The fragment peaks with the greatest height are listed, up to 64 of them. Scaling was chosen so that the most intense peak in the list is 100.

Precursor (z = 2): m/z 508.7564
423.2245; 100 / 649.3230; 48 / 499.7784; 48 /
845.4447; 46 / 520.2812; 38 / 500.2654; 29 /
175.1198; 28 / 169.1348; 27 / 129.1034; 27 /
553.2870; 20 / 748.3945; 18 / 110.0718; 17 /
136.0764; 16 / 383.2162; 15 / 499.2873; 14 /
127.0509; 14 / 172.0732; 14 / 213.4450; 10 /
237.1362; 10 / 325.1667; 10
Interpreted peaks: y1 +R 175.1198, y3 +HA 383.2162, y4 +H 520.2812, y5 +E 649.3230, y5^2 325.1667, y6 +V 748.3945, y7 +P 845.4447, y7^2 423.2245, b2 +GN 172.0732, imm(H) 110.0718
Rank 1: GNPVEHHAR
Posterior probability: 99%
Alternatives: n/a
Modified residues: none | Chemical formula: C42H65N17O13 | Theoretical neutral mass: 1015.4948 Da | Precursor error: +3.4 ppm | Intensity explained: 61% | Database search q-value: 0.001 | Source protein: Peptide deformylase (def, A0A1M6BPS5) | Measured neutral mass: 1015.498 Da | Order taken from the database: G1-N2, H7-A8

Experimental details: Source organism: Desulfofundulus sp. TPOSR. Experimental condition: strain: TPOSR (DSM 110707); genome: GCF_011393055.1; material: cells; treatment: lactate (20 mM) as electron donor; time: mid-exponential phase. Protein cleavage by trypsin. The instrument in this experiment was Orbitrap Exploris 480; ions were fragmented by HCD.